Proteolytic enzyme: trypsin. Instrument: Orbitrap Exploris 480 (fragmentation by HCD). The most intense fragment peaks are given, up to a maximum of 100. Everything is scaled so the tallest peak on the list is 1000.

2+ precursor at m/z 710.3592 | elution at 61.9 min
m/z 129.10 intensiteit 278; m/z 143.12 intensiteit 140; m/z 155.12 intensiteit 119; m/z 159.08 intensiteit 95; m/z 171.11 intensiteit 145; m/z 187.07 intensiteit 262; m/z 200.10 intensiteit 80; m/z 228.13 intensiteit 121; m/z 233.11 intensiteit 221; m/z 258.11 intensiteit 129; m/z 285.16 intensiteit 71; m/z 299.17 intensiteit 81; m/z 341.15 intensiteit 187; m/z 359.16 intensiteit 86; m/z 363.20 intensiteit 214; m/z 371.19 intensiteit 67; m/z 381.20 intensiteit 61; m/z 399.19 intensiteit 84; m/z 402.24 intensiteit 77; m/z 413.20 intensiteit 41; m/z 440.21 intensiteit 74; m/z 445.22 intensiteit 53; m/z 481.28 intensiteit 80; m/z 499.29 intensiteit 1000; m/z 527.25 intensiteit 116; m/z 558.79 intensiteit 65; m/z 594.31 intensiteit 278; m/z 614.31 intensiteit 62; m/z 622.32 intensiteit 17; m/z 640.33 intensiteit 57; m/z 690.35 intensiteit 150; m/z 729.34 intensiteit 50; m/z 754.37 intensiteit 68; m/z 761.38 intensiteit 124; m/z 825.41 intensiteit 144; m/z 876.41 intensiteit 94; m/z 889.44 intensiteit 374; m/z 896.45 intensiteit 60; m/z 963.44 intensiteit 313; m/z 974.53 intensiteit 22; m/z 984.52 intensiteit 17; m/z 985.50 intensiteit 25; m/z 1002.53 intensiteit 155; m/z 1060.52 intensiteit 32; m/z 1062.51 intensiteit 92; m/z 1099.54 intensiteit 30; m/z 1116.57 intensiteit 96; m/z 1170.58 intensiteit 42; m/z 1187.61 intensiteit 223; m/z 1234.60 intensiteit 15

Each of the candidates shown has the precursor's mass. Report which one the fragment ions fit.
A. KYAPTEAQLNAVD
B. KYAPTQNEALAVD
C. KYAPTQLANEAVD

Candidate A. The counts of b and y ions that match are 12 for A, 6 for B and 6 for C.

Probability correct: 99%
Fragment ions: 233.11: y2, 285.16: NAV internal, 299.17: LNA internal, 363.20: b3, 381.20: b7^2, 399.19: APTE internal, 445.22: b8^2, 527.25: PTEAQ internal, 558.79: b10^2, 594.31: b11^2, 640.33: PTEAQL internal, 690.35: b6, 761.38: b7, 889.44: b8, 974.53: a9, 984.52: b9-H2O, 985.50: b9-NH3, 1002.53: b9, 1099.54: b10-NH3, 1116.57: b10, 1170.58: b11-NH3, 1187.61: b11